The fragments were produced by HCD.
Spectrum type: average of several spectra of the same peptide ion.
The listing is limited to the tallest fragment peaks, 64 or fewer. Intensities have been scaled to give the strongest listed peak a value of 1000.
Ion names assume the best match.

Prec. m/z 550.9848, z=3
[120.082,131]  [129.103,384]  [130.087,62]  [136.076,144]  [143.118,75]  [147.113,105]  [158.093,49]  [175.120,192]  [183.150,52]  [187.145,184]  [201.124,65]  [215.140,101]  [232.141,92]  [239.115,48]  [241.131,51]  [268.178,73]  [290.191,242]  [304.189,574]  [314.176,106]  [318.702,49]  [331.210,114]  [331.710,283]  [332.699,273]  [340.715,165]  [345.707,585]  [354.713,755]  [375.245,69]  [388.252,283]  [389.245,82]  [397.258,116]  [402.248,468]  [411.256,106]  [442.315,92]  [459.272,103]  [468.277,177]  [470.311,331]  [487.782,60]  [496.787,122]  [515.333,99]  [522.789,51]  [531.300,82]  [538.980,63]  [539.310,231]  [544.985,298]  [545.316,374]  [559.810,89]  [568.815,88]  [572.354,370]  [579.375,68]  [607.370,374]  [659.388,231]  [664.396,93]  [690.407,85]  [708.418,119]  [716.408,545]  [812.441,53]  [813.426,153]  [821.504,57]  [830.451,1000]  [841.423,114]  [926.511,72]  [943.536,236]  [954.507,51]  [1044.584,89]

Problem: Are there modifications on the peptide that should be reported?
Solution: No, none.

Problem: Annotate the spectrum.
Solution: y1 +R (175.120); y2 +G (232.141); y3 +V (331.210); y4 +A (402.248); y5 +L (515.333); y6 +G (572.354); y7 +S (659.388); y8 +G (716.408); y9 +N (830.451); y10 +L (943.536); y11 +T (1044.584); b4 (470.311); b5 +H (607.370); b5 2+ (304.189); b6 +T (708.418); b6 2+ (354.713); b7 +L (821.504); b7 2+ (411.256); b8 2+ +N (468.277); b9 2+ +G (496.787); b11 2+ +SG (568.815); y1-NH3 (158.093); y9-H2O (812.441); y9-NH3 (813.426); y10-NH3 (926.511); b2-NH3 (241.131); b6-H2O (690.407); b6-H2O 2+ (345.707); b8-H2O 2+ (459.272); b9-H2O 2+ (487.782); b10-H2O 2+ (531.300); b11-H2O 2+ (559.810); a4 (442.315); a5 (579.375); prec-H2O 3+ (544.985); prec-NH3 3+ (545.316); internal-TL-CO (187.145); internal-TL (215.140); internal-HT (239.115)

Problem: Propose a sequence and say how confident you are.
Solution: TRLVHTLNGSGLAVGR
Probability: 0.99

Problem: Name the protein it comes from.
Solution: Serine--tRNA ligase (serS, P0A8L1), residues 382 to 397.

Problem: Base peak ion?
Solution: The peak at m/z 830.451 is assigned to y9, which represents the last 9 residues (NGSGLAVGR), charge 1+.

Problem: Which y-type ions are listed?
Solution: y1, y2, y3, y4, y5, y6, y7, y8, y9, y10 and y11.

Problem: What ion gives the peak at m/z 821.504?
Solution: m/z 821.504 is identified as b7, representing the first 7 residues (TRLVHTL), charge 1+.